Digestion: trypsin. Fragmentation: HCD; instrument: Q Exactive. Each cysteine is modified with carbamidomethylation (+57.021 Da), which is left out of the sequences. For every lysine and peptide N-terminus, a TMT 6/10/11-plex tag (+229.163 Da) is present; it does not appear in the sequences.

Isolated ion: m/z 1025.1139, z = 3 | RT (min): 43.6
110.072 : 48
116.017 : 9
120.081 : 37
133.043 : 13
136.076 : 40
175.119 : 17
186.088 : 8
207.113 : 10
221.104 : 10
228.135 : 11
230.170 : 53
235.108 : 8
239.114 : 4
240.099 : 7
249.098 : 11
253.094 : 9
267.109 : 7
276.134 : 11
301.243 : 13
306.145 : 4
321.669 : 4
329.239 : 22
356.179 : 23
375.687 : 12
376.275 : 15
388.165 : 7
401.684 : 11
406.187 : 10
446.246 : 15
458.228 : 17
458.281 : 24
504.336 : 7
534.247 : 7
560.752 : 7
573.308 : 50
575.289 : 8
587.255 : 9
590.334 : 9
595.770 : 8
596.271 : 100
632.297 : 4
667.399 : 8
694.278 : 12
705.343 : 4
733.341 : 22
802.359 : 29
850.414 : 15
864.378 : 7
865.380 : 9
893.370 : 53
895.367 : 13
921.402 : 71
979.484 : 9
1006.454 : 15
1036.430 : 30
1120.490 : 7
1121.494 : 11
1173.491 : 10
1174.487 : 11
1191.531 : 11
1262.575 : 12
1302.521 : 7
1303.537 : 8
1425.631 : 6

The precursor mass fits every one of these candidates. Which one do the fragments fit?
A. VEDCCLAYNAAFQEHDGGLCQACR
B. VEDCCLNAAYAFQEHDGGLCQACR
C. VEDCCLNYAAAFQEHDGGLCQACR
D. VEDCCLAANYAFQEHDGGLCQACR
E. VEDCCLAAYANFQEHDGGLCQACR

Answer: B
Ion matches (b and y): 17 for A, 20 for B, 18 for C, 18 for D and 16 for E.

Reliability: almost certain, 99%
Peak assignments: 110.07 [H immonium]; 120.08 [F immonium]; 133.04 [C(cam) immonium]; 136.08 [Y immonium]; 175.12 [y1+]; 186.09 [internal NA]; 207.11 [internal AY-CO]; 228.14 [internal LN]; 230.17 [tag ion]; 235.11 [internal AY]; 239.11 [internal EH-CO]; 249.10 [internal EH-H2O]; 253.09 [internal HD]; 267.11 [internal EH]; 276.13 [internal FQ]; 301.24 [a1+]; 306.15 [internal AAY]; 329.24 [b1+]; 388.17 [internal CLN]; 406.19 [y3+]; 458.28 [b2+]; 534.25 [y4+]; 573.31 [b3+]; 587.26 [y10++]; 694.28 [y5+]; 705.34 [a4+]; 733.34 [b4+]; 864.38 [y7+]; 865.38 [a5+]; 893.37 [b5+]; 921.40 [y8+]; 1006.45 [b6+]; 1036.43 [y9+]; 1120.49 [b7+]; 1173.49 [y10+]; 1174.49 [y10+ isotope]; 1191.53 [b8+]; 1262.58 [b9+]; 1302.52 [y11+]; 1425.63 [b10+]